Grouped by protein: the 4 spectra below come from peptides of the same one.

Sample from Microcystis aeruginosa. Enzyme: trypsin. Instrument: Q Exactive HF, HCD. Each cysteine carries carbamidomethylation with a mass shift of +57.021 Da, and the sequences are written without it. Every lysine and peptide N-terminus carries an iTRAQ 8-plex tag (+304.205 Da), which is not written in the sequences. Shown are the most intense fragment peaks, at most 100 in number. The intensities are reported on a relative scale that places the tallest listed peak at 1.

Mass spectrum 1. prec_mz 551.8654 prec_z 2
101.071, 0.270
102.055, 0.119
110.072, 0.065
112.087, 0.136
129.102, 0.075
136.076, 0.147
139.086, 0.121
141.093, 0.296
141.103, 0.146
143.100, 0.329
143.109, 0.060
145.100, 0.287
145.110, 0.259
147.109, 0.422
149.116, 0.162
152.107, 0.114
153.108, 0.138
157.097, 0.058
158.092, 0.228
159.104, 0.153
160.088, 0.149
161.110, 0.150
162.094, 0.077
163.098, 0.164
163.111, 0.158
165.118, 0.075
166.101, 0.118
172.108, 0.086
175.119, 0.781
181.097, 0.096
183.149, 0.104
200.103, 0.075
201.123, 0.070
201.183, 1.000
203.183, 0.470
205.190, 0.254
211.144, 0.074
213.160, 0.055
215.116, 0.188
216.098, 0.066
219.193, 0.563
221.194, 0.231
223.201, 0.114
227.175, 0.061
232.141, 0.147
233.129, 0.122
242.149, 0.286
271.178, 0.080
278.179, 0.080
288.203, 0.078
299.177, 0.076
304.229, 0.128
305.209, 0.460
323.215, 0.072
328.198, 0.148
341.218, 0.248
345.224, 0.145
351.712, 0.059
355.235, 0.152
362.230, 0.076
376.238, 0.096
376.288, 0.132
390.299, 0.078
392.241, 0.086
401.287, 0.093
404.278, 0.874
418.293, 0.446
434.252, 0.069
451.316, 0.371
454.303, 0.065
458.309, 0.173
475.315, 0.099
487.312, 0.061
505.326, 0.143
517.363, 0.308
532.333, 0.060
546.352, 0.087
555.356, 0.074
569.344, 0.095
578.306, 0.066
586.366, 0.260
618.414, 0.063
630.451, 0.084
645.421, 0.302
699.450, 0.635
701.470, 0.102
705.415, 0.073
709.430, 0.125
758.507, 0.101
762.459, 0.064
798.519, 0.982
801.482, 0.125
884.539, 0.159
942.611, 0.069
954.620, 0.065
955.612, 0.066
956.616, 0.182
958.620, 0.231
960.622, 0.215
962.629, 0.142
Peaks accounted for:
- y1, 175.119
- y2, 232.141
- y3, 345.224
- y4, 458.309
- y5, 586.366
- y6, 699.450
- b1, 404.278
- b2, 517.363
- b3, 645.421
- b4, 758.507
- y1-NH3, 158.092
- y2-NH3, 215.116
- y3-NH3, 328.198
- y5-NH3, 569.344
- a1, 376.288
- internal IQI, 355.235
- Imm-Q, 101.071
- Imm-R-NH3, 112.087
First choice: VIQILGR
Reliability: almost certain

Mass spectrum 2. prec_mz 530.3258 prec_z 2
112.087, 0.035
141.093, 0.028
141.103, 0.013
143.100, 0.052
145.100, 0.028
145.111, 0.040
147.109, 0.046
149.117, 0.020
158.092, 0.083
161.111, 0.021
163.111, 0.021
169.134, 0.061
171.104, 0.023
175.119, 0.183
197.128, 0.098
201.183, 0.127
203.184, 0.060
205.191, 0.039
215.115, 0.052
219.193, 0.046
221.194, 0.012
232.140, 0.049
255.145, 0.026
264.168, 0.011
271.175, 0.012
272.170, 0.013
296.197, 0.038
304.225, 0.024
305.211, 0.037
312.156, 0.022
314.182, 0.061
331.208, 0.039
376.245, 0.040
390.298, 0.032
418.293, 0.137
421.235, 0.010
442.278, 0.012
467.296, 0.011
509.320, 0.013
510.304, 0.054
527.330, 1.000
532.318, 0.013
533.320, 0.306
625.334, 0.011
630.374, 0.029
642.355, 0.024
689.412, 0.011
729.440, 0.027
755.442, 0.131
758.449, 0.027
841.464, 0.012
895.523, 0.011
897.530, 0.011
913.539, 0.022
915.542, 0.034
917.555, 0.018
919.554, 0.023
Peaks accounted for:
- y1, 175.119
- y2, 232.140
- y3, 331.208
- y5, 527.330
- y5++, 264.168
- y6, 642.355
- b1, 418.293
- b2, 533.320
- b3, 630.374
- b4, 729.440
- y1-NH3, 158.092
- y2-NH3, 215.115
- y3-NH3, 314.182
- y5-NH3, 510.304
- y6-NH3, 625.334
- a1, 390.298
- internal PV-CO, 169.134
- internal PV, 197.128
- internal PVV, 296.197
- internal DPV, 312.156
- Imm-R-NH3, 112.087
- tag ion, 305.211
First choice: LDPVVGR
Reliability: almost certain

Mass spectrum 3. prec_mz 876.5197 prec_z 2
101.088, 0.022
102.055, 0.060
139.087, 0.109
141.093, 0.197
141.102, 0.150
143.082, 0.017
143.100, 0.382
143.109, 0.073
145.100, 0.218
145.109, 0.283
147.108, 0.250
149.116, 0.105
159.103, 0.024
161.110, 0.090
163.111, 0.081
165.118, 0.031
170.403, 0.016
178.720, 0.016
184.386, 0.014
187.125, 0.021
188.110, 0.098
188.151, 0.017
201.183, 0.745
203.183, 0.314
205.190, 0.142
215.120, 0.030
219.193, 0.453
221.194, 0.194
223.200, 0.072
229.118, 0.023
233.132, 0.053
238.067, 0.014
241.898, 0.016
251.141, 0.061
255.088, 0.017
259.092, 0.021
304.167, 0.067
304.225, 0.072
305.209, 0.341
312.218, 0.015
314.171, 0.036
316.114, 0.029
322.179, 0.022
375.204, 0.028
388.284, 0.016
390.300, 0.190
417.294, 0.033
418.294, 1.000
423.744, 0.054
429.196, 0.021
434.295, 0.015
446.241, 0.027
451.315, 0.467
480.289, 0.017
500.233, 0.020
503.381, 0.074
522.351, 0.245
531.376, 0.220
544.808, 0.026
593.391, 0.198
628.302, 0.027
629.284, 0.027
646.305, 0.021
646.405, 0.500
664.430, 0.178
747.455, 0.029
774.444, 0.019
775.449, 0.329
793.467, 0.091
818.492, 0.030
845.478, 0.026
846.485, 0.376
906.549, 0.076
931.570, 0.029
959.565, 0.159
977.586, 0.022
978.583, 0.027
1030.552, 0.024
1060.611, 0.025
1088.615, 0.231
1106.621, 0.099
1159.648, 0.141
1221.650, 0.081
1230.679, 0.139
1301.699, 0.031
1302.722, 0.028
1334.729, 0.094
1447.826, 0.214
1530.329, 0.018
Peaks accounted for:
- y1, 451.315
- y2, 522.351
- y3, 593.391
- y4, 664.430
- y5, 793.467
- y6, 906.549
- y7, 977.586
- y8, 1106.621
- y9, 1221.650
- y10, 1334.729
- b1, 418.294
- b2, 531.376
- b3, 646.405
- b4, 775.449
- b5, 846.485
- b6, 959.565
- b7, 1088.615
- b8, 1159.648
- b9, 1230.679
- b10, 1301.699
- y1-NH3, 434.295
- y7-H2O++, 480.289
- y8-H2O++, 544.808
- a1, 390.300
- a2, 503.381
- a4, 747.455
- a5, 818.492
- a6, 931.570
- a7, 1060.611
- internal AA, 143.082
- internal LD, 229.118
- internal EAL, 314.171
- internal DEA, 316.114
- internal LDEA, 429.196
- Imm-E, 102.055
- tag ion, 305.209
- y7 isotope, 978.583
First choice: ILDEALEAAAK
Reliability: almost certain

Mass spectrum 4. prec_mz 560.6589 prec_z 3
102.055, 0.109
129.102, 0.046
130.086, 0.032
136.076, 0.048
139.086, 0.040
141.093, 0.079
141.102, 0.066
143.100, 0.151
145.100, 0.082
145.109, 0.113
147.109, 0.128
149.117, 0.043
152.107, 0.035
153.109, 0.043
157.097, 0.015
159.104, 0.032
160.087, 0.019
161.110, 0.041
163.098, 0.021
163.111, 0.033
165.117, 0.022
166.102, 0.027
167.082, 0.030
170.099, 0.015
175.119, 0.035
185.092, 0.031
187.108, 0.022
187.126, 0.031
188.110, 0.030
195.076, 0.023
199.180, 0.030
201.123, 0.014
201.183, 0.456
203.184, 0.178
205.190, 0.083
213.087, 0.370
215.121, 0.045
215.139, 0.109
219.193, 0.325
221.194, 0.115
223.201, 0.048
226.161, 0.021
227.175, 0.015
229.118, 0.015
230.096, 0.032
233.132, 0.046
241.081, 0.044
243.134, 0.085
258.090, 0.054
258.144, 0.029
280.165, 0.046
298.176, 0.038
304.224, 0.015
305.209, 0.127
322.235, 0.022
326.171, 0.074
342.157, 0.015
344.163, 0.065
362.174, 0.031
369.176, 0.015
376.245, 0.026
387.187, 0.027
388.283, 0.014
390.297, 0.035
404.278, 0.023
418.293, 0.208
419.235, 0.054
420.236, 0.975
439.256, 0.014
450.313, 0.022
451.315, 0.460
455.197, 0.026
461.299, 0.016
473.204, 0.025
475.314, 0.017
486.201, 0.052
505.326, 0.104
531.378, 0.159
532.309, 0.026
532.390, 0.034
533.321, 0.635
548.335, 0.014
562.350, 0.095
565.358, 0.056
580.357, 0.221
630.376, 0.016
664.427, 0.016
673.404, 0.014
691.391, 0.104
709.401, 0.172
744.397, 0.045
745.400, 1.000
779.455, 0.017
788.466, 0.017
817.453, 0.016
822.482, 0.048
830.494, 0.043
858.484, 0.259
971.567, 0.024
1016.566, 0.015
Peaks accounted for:
- y1, 451.315
- y1++, 226.161
- y2, 580.357
- y3, 709.401
- y4, 822.482
- b1, 420.236
- b2, 533.321
- b3, 630.376
- b4, 745.400
- b5, 858.484
- b6, 971.567
- y2-H2O, 562.350
- y3-H2O, 691.391
- a2, 505.326
- internal PD-CO, 185.092
- internal IL-CO, 199.180
- internal DI-CO, 201.123
- internal PD, 213.087
- internal LE-CO, 215.139
- internal IL, 227.175
- internal DI, 229.118
- internal LE, 243.134
- internal IPD, 326.171
- internal IPDI, 439.256
- Imm-E, 102.055
- tag ion, 305.209
First choice: DIPDILEEK
Reliability: almost certain

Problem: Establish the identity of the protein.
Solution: ATP-dependent Clp protease ATPase subunit (MAE_59550, B0JJ69).

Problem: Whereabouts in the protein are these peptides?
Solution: LDPVVGR (179-185), VIQILGR (192-198), DIPDILEEK (229-237), ILDEALEAAAK (366-376).

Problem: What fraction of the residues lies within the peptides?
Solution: The covered part amounts to 34 of 821 residues (4%).